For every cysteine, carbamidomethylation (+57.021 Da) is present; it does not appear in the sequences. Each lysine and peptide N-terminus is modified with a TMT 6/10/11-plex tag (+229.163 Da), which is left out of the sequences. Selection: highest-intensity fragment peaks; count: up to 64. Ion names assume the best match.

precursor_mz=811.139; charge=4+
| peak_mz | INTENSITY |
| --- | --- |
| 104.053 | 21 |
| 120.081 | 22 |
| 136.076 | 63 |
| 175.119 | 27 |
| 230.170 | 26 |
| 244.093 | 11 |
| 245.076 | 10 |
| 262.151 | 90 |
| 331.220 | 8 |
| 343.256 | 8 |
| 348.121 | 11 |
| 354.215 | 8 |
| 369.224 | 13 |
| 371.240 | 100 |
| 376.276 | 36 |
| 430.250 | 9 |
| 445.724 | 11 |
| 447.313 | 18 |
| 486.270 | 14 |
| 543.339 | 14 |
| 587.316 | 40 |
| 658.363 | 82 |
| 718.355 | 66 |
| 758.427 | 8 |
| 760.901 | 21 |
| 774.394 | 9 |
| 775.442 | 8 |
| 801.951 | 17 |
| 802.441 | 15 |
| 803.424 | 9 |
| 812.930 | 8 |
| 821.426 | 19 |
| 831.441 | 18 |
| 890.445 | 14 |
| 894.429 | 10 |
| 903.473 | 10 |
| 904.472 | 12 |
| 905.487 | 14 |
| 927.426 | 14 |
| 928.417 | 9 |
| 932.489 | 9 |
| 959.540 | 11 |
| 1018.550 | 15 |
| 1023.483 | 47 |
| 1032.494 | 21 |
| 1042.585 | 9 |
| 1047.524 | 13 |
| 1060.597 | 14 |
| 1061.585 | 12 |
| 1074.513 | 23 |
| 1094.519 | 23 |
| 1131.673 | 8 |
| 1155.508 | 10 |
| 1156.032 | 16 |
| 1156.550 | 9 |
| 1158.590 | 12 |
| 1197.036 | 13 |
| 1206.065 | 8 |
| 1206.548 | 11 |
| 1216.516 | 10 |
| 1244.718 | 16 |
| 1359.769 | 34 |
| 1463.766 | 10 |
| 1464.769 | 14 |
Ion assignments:
y1 +R 175.119
y3 +PV 371.240
y4 +D 486.270
y5 +T 587.316
y6 +M 718.355
y7 +L 831.441
y8 +T 932.489
y9 +D 1047.524
y18(2+) 1074.513
b2 +AE 430.250
b3 +I 543.339
b4 +D 658.363
b5 +Y 821.426
b7 +SD 1023.483
b8 +A 1094.519
b14(2+) 927.426
b16(2+) +PL 1032.494
b19(2+) +MDT 1206.065
y3-NH3 354.215
b5-H2O 803.424
b6-H2O 890.445
b19-H2O(2+) 1197.036
int. DE 245.076
int. MDT 348.121
imm M 104.053
imm F 120.081
imm Y 136.076
tag ion 230.170
Rank 1: AEIDYSDAPDEFRDPLMDTLMTDPVR
Posterior probability: 99%
Other contenders: none
Modified residues: only the fixed ones | Calculated mass: 3240.5158 Da | Share of listed intensity explained: 58% | Protein's organism: Rattus norvegicus | Order taken from the database: A1-E2, S6-D7, P9-D14, P15-L16, P24-V25

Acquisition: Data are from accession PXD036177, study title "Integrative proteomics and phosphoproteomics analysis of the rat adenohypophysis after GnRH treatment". Source species: Rattus norvegicus. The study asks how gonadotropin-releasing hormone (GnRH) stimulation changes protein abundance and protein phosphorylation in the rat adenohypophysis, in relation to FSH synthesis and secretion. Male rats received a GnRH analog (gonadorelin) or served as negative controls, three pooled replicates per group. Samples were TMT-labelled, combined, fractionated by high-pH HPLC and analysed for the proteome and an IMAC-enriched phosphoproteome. Recorded for this sample: material: adenohypophysis; multiplexed conditions: negative control and GnRH (gonadorelin) treated. Proteolysis was carried out with trypsin. The peptide ions were fragmented by HCD; the mass spectrometer was Q Exactive HF.